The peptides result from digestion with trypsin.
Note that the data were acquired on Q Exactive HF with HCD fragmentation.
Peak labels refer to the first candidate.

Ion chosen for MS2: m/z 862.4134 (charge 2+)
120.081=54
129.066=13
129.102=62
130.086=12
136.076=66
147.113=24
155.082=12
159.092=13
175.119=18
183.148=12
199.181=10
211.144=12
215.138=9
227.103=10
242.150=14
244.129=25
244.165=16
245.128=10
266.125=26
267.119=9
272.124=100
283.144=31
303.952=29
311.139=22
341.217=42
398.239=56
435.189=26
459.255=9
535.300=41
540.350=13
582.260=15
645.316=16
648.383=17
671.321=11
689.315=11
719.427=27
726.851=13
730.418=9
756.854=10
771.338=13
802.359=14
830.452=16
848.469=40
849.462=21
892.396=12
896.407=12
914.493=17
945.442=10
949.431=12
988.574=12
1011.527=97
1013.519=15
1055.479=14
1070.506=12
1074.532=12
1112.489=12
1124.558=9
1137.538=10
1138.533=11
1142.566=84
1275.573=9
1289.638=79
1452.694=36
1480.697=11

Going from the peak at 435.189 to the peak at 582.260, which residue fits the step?
The match is phenylalanine (F): gap 147.071, residue mass 147.068.

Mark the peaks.
ion	m/z
y1	147.113
y2	244.165
y3	341.217
y4	398.239
y5	535.300
y6	648.383
y7	719.427
y8	848.469
y9	1011.527
y10	1142.566
y11	1289.638
y11++	645.316
y12	1452.694
y12++	726.851
b3	272.124
b4	435.189
b5	582.260
y1-H2O	129.102
y1-NH3	130.086
y8-H2O	830.452
y10-H2O	1124.558
a3	244.129
GP internal	155.082
YF-CO internal	283.144
YF internal	311.139
imm. F	120.081
imm. Y	136.076

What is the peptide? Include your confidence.
DGVYFMYEALHGPPK (secure)

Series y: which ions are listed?
y1, y2, y3, y4, y5, y6, y7, y8, y9, y10, y11 and y12.

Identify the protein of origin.
Adenylosuccinate synthetase isozyme 1 (Adss1, P28650), residues 234 to 248.

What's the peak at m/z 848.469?
m/z: 848.469 | Ion: y8 | Description: the last 8 residues (EALHGPPK), charge 1+